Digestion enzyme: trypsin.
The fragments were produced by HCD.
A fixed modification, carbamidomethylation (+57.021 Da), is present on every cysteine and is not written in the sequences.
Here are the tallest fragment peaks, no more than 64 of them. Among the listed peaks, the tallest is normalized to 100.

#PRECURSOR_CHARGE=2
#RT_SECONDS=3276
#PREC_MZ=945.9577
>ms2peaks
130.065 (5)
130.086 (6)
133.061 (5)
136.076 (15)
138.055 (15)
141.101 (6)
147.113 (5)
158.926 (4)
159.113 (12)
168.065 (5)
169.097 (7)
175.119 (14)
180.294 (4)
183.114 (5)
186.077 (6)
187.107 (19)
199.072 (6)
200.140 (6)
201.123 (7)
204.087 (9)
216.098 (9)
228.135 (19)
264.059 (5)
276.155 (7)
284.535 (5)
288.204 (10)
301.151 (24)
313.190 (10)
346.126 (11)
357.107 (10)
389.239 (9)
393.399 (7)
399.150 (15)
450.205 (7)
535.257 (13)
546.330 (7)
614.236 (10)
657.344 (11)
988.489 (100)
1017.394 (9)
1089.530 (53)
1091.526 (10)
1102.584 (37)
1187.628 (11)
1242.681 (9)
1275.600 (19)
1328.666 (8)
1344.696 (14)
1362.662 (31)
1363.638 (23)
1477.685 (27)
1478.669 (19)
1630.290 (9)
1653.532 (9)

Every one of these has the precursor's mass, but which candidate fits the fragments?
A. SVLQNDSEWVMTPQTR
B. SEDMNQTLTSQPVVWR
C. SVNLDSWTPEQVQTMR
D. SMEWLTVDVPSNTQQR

Pick C, SVNLDSWTPEQVQTMR. Ion matches (b and y): 2 for A, 1 for B, 9 for C and 1 for D.

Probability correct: 99%
Fragment assignments: 988.489: y8+ | 1089.530: y9+ | 1362.662: y11+ | 1477.685: y12+ | 301.151: b3+ | 228.135: internal NL | 187.107: b2+ | 1275.600: y10+ | 175.119: y1+ | 535.257: y4+ | 159.113: a2+ | 169.097: b2-H2O+ | 200.140: internal NL-CO